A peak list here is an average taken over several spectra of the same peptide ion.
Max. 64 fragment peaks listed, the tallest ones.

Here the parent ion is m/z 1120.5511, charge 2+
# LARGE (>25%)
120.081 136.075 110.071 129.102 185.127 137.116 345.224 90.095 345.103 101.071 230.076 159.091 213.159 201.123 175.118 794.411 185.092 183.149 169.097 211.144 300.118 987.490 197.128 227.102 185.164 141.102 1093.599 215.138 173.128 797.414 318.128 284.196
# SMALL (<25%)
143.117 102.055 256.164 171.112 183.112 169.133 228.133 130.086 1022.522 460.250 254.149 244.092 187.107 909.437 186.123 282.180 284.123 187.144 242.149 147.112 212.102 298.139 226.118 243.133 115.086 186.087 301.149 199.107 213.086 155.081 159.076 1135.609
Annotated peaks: F immonium (120.081), y(1) (185.127), b(3) (345.103), b(2) (230.076), W immonium (159.091), y(7) (794.411), E immonium (102.055), y(2) (256.164), y(9) (1022.522), y(8) (909.437), y(10) (1135.609)
Best hit: NDDLLNSFWLLDSEK[Label:13C(6)15N(2)]GEAR[Label:13C(6)15N(4)] (prob. 90%)
Elemental formula: C85[13C]12H148N20[15N]6O34
Explained intensity: 22%
Bonds covered: 8 of 18
Protein: Autonomous glycyl radical cofactor (grcA, P68066)
Location: 12-30
Protein's organism: Escherichia coli
Residues whose order the peaks leave open: N1-D2, L4-W9, S13-E17

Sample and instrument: The sample was taken from Escherichia coli. The fragments were produced by HCD.